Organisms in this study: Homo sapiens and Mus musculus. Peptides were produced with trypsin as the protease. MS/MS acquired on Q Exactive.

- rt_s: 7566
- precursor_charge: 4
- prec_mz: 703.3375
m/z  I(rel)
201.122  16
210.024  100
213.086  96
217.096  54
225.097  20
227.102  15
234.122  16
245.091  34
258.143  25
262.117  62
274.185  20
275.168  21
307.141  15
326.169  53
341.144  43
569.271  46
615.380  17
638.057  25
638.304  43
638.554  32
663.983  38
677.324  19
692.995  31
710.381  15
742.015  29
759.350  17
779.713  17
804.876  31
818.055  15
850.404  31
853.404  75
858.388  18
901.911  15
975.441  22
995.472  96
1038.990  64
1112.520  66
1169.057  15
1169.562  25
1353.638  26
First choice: FNPDIFSPGVRFPESCQDEVRDQK, 90%
Monoisotopic mass: 2809.3130 Da; Mass error: +2.8 ppm; Share of listed intensity explained: 63%; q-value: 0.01; Observed mass: 2809.321 Da
Fragment annotation: {"995.47": "y17²⁺", "213.09": "int. PD", "1112.52": "y19²⁺", "1038.99": "y18²⁺", "262.12": "b2", "326.17": "int. PDI", "569.27": "b5-H2O", "638.30": "y22⁴⁺ isotope", "663.98": "y17³⁺", "245.09": "b2-NH3", "638.55": "y22⁴⁺ 2nd isotope", "850.40": "y22³⁺", "693.00": "y18³⁺", "742.02": "y19³⁺", "258.14": "y2-NH3", "1169.56": "y20²⁺ isotope", "638.06": "y22⁴⁺", "275.17": "y2", "779.71": "y20³⁺", "234.12": "a2", "1169.06": "y20²⁺", "818.06": "y21³⁺", "227.10": "int. PE"}